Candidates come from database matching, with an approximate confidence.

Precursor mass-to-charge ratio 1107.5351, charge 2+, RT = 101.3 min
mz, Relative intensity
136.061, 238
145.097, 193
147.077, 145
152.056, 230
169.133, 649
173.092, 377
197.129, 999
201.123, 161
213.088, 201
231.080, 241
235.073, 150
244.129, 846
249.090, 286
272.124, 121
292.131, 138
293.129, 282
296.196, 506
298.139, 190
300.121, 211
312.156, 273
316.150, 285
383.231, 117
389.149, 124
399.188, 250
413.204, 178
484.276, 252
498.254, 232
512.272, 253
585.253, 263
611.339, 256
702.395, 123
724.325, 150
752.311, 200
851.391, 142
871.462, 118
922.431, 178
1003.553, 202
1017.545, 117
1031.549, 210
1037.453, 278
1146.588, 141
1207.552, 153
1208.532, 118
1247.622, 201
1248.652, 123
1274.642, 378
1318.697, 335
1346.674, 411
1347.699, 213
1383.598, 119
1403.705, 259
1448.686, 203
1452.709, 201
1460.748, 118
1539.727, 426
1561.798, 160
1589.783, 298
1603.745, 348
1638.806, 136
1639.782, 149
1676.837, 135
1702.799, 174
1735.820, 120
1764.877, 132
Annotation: 201.123 is b2 | 296.196 is internal PVV | 298.139 is b3-H2O | 300.121 is internal SDP | 312.156 is internal DPV | 316.150 is b3 | 383.231 is internal PVVS | 399.188 is internal SDPV | 413.204 is b4 | 484.276 is a5 | 512.272 is b5 | 611.339 is b6 | 702.395 is internal PVVSYR | 1017.545 is b9 | 1146.588 is b10 | 1247.622 is b11 | 1318.697 is a12 | 1346.674 is b12 | 1403.705 is b13 | 1460.748 is b14 | 1539.727 is y15-CH4SO | 1561.798 is a15 | 1589.783 is b15 | 1603.745 is y15 | 1638.806 is y16-CH4SO | 1676.837 is b16 | 1702.799 is y16
Possible peptides:
  ISDPVVSYRETVGGESSM[+15.9949]TAL [99%]
Modified residues: oxidation on M18 | Monoisotopic mass: 2213.0522 Da | Precursor mass error: +1.6 ppm | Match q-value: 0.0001 | Protein: Elongation factor 2 (AFUA_2G13530, Q4X0G7) | Location: 552-572 | Termini: one end was not made by the enzyme | Residues the ladder does not order: I1-S2, S7-R9, S17-L21

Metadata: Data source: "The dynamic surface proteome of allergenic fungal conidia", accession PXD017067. Recorded for this sample: strain: CEA10; material: resting conidia. Peptides were produced with trypsin as the protease. Measured on Q Exactive.